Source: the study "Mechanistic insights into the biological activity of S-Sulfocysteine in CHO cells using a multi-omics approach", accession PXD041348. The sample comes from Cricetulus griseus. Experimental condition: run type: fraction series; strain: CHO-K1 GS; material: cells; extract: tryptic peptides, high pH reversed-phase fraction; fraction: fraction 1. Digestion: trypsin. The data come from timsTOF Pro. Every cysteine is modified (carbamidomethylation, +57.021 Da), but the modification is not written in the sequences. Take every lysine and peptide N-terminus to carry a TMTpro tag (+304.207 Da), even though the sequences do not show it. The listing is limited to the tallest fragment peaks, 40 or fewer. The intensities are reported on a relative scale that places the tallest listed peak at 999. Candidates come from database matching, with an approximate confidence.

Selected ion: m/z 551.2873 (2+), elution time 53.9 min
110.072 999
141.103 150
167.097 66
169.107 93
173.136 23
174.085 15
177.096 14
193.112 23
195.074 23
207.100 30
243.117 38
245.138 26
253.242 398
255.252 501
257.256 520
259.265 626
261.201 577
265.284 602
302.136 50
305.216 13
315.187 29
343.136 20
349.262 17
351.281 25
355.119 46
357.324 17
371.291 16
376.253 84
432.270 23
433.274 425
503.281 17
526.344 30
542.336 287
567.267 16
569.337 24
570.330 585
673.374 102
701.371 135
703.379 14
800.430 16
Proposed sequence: AGHMVPAD
Assignment confidence: 0.95
Mods: only the fixed ones
Calculated mass: 1100.5609 Da
Error: -0.8 ppm
Share of listed intensity explained: 40%
Bond coverage: 5 of 7
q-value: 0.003
Measured neutral mass: 1100.560 Da
Peaks accounted for: H immonium 110.072; y3 302.136; intact tag 305.216; b1 376.253; b2 433.274; a3 542.336; b3 570.330; a4 673.374; b4 701.371; b5 800.430